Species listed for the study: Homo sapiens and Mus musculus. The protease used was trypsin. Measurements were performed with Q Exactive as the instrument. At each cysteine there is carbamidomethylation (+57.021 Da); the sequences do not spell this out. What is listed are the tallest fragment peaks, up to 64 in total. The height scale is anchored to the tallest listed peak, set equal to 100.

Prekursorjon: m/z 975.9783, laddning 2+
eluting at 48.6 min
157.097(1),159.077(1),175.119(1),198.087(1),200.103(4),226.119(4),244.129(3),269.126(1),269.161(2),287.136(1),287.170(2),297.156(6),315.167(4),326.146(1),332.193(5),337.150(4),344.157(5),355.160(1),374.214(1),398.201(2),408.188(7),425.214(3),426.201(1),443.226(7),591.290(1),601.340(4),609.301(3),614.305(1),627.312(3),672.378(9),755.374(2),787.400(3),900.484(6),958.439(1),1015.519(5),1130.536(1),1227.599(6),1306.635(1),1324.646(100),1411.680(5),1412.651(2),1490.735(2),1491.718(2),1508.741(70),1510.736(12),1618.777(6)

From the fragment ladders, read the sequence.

The precursor at m/z 975.9783, charge 2+, has a neutral mass of 1949.942 Da.

y series, reading in from the C-terminus, initial value water plus a proton (19.018):
y1 175.119: +156.101 = R
y3 374.214: +199.095 = a gap that fits A + Q (order open)
y? 601.340: +227.126 = a gap that fits A + R, or L/I + N, or Q + V (order open)
y? 672.378: +71.038 = A
y? 787.400: +115.022 = D
y? 900.484: +113.084 = L/I
y? 1015.519: +115.035 = D
y? 1130.536: +115.017 = D
y? 1227.599: +97.063 = P
y? 1324.646: +97.047 = P
y? 1411.680: +87.034 = S
y? 1508.741: +97.061 = P
Remainder from the last y ion to MH+: 442.21 = a gap that this step does not resolve

b ions in order from the N-terminus, measured from a proton (1.007):
b? 157.097: +156.090 = a gap that fits R, or G + V (order open)
b? 244.129: +87.032 = S
b? 315.167: +71.038 = A
b? 443.226: +128.059 = Q
b? 627.312: +184.086 = a gap that fits P + S (order open)

From these steps alone: [156.090]SAQPSPPDDLDA[227.126][199.095]R. Mass does not tell L from I, so L stands for either.

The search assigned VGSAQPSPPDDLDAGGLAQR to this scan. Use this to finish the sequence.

156.090 = VG (calculated 156.090)
227.126 = GGL (calculated 227.127)
199.095 = AQ (calculated 199.096)
Whole peptide: calculated 1949.944 Da, measured 1949.942.

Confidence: 0.99
Peaks accounted for:
1324.646 → y13
1508.741 → y15
672.378 → y7
443.226 → b5
900.484 → y9
1618.777 → y16-H2O
297.156 → b4-H2O
1227.599 → y12
1411.680 → y14
1015.519 → y10
344.157 → internal-GSAQ
315.167 → b4
200.103 → internal-AQ
601.340 → y6
226.119 → b3-H2O
609.301 → b7-H2O
627.312 → b7
787.400 → y8
425.214 → b5-H2O
244.129 → b3
1490.735 → y15-H2O
1491.718 → y15-NH3
287.170 → a4
374.214 → y3
426.201 → b5-NH3
175.119 → y1
614.305 → y12++
1130.536 → y11
287.136 → internal-SAQ
269.126 → internal-SAQ-H2O
159.077 → internal-SA
1306.635 → y13-H2O
157.097 → b2